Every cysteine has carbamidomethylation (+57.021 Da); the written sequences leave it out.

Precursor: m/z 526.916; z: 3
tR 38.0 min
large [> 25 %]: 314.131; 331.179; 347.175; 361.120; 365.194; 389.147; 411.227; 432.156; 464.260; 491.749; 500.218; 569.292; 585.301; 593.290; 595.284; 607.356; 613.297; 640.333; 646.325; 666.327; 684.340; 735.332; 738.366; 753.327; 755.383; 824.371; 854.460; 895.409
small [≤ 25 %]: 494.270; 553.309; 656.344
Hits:
1) WSPELAAACEVW[+31.9898]K [0.85]
2) other [0.15]
Chemical formula: C71H103N17O22S; Monoisotopic mass: 1577.7184 Da; Share of listed intensity explained: 64%; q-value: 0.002; Protein match: Ribulose bisphosphate carboxylase large chain (rbcL, O03042); Location: 451-463; Organism: Arabidopsis thaliana; Measured neutral mass: 1577.726 Da; Order taken from the database: W1-E4, V11-K13
Fragment ions:
ion	m/z
y2-H2O	347.18
int. ACE	361.12
int. PELA	411.23
int. AACE	432.16
y3	464.26
b4	500.22
y4	593.29
b5-H2O	595.28
b5	613.30
a6	656.34
b6-H2O	666.33
b6	684.34
y5-H2O	735.33
y5	753.33
b7	755.38
y6	824.37
y7	895.41

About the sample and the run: Organism: Arabidopsis thaliana. Recorded for this sample: strain: Col-0; time: 2.5 weeks growth; medium: soil, 16 hour photoperiod. The peptides come from proteins digested with trypsin. Spectra from Q Exactive.